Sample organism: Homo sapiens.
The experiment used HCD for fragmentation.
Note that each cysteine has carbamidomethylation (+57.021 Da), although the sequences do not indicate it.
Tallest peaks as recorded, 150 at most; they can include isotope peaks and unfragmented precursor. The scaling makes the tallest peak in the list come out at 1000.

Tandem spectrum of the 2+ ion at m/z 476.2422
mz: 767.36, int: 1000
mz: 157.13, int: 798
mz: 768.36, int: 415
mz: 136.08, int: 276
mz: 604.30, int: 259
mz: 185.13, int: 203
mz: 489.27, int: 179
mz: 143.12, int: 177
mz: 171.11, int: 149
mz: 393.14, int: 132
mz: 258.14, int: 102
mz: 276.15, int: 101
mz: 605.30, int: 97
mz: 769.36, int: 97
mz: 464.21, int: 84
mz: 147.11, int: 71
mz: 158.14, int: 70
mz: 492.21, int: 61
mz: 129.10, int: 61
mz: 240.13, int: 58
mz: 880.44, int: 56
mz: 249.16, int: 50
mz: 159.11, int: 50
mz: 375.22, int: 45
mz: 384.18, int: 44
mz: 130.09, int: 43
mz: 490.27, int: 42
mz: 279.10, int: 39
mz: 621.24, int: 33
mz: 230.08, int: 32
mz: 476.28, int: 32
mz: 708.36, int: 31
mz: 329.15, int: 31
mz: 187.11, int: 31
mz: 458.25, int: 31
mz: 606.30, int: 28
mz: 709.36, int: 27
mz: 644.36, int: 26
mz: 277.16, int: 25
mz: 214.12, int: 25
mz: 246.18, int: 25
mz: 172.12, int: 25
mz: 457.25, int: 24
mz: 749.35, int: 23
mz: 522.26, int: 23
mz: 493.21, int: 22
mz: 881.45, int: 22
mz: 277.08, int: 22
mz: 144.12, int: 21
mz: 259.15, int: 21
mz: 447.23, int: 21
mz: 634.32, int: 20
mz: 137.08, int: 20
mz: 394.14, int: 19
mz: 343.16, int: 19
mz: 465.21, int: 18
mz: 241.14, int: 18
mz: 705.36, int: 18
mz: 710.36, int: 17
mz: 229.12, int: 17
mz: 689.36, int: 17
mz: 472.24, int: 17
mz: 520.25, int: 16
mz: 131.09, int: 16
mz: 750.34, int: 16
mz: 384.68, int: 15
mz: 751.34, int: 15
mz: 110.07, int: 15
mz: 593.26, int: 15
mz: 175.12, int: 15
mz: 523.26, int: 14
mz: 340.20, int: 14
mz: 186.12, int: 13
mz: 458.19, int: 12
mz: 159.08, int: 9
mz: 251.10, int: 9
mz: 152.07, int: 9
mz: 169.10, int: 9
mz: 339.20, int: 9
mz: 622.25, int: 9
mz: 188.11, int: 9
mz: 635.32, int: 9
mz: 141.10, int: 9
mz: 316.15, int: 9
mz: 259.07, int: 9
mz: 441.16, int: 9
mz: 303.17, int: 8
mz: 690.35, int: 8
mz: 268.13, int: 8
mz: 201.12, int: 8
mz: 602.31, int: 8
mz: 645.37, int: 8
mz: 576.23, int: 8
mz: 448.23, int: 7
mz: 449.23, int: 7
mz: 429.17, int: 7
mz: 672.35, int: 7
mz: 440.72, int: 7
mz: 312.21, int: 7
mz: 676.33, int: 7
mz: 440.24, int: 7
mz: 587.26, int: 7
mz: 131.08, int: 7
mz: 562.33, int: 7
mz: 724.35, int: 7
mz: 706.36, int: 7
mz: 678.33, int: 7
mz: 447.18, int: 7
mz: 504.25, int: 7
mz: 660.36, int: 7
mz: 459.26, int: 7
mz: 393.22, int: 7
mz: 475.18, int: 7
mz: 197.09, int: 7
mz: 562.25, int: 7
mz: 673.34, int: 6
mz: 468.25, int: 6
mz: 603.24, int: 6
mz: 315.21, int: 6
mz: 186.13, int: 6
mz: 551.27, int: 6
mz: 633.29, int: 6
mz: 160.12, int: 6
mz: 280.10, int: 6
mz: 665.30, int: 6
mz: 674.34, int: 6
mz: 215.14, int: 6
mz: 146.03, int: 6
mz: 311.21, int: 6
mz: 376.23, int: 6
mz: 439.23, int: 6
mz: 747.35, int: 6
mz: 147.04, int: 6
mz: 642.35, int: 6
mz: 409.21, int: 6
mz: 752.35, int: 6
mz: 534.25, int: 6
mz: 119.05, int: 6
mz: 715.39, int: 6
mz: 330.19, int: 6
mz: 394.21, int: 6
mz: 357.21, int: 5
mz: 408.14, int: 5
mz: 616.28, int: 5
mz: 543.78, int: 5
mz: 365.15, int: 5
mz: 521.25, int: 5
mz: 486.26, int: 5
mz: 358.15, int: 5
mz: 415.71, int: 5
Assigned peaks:
| m/z | ion |
|---|---|
| 147.11 | y1 +K |
| 276.15 | y2 +E |
| 375.22 | y3 +V |
| 489.27 | y4 +N |
| 604.30 | y5 +D |
| 767.36 | y6 +Y |
| 384.18 | y6²⁺ |
| 880.44 | y7 +L |
| 440.72 | y7²⁺ |
| 185.13 | b2 +AL |
| 676.33 | b6 |
| 129.10 | y1-H2O |
| 130.09 | y1-NH3 |
| 258.14 | y2-H2O |
| 357.21 | y3-H2O |
| 472.24 | y4-NH3 |
| 749.35 | y6-H2O |
| 750.34 | y6-NH3 |
| 157.13 | a2 |
| 186.12 | internal NV-CO |
| 201.12 | internal VE-CO |
| 214.12 | internal NV |
| 229.12 | internal VE |
| 230.08 | internal DN |
| 249.16 | internal LY-CO |
| 251.10 | internal YD-CO |
| 277.16 | internal LY |
| 279.10 | internal YD |
| 329.15 | internal DNV |
| 343.16 | internal NVE |
| 393.14 | internal YDN |
| 458.19 | internal DNVE |
| 492.21 | internal YDNV |
| 136.08 | immonium Y |
| 137.08 | immonium Y isotope |
| 158.14 | a2 isotope |
| 186.13 | b2 isotope |
| 259.15 | y2-H2O isotope |
| 280.10 | internal YD isotope |
| 376.23 | y3 isotope |
| 384.68 | y6²⁺ isotope |
| 394.14 | internal YDN isotope |
| 490.27 | y4 isotope |
| 493.21 | internal YDNV isotope |
| 605.30 | y5 isotope |
| 606.30 | y5 2nd isotope |
| 751.34 | y6-NH3 isotope |
| 752.35 | y6-NH3 2nd isotope |
| 768.36 | y6 isotope |
| 769.36 | y6 2nd isotope |
| 881.45 | y7 isotope |
Proposed peptide: ALYDNVEK
Confidence in the match: 0.99
Could also be: none in contention
Modifications: none
Chemical formula: C42H66N10O15
Theoretical neutral mass: 950.4709 Da
Precursor error: -1.1 ppm
Bonds covered: 7 of 7
Protein: Asparagine synthetase [glutamine-hydrolyzing] (ASNS, P08243)
Protein's organism: Homo sapiens
Neutral mass: 950.470 Da
Stretches of unproven order: none